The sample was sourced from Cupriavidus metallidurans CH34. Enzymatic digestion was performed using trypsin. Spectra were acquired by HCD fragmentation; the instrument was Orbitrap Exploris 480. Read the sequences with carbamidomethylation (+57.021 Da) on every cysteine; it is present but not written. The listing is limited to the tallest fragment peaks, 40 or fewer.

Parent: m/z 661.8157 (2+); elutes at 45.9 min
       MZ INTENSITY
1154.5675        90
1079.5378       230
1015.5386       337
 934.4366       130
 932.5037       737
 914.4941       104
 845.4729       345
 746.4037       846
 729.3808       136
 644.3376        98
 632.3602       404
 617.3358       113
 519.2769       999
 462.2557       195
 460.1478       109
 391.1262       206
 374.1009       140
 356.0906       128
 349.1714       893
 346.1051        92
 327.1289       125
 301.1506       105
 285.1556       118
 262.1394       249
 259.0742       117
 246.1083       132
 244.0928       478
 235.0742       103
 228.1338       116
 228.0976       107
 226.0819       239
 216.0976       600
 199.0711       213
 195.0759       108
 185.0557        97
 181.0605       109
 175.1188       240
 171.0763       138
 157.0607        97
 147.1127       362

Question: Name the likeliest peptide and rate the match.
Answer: NEM[Oxidation]SVNIGISDK (confidence 0.99)

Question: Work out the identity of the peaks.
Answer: [(147.11, "y1"), (216.10, "a2"), (226.08, "b2-H2O"), (228.13, "internal-NI"), (235.07, "internal-M[Oxidation]S"), (244.09, "b2"), (262.14, "y2"), (285.16, "internal-NIG"), (301.15, "internal-SVN"), (327.13, "b3-CH4SO"), (349.17, "y3"), (374.10, "b3-NH3"), (391.13, "b3"), (460.15, "b4-H2O"), (462.26, "y4"), (519.28, "y5"), (632.36, "y6"), (729.38, "y7-NH3"), (746.40, "y7"), (845.47, "y8"), (914.49, "y9-H2O"), (932.50, "y9"), (1015.54, "y10-CH4SO"), (1079.54, "y10")]

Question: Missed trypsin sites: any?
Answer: No site was missed.

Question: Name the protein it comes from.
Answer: DNA protection during starvation or oxydative stress transcription regulator protein Metalloregulation DNA-binding stress protein (dpsA, Q1LJ63), residues 5 to 16.

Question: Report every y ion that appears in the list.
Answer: y1, y2, y3, y4, y5, y6, y7, y8, y9 and y10.

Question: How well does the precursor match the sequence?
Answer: From the calculated m/z, 661.8165, an error of -1.2 ppm follows.